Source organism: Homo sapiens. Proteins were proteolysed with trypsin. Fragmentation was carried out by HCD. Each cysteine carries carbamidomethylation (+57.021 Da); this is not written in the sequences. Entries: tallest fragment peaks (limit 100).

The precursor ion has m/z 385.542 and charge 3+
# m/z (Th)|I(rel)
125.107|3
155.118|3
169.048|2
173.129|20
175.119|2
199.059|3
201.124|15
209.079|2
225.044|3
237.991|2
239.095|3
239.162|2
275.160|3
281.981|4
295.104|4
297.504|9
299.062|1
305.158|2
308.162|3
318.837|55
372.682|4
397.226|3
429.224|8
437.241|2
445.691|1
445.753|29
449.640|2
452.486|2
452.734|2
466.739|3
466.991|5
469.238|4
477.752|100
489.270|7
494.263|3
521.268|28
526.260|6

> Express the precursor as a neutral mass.
With 1.00728 as the proton mass, (m/z − 1.00728) × 3 = 1153.604 Da.

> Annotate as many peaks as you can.
173.129 = a2; 175.119 = y1; 201.124 = b2; 308.162 = y4 2+; 318.837 = y7 3+; 372.682 = y5 2+; 397.226 = y6-CH4SO 2+; 429.224 = y6 2+; 445.753 = y7-CH4SO 2+; 469.238 = y7-NH3 2+; 477.752 = y7 2+; 489.270 = y8-CH4SO 2+; 521.268 = y8 2+

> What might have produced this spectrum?
LSPLEHM[+15.9949]RR
Confidence: 0.99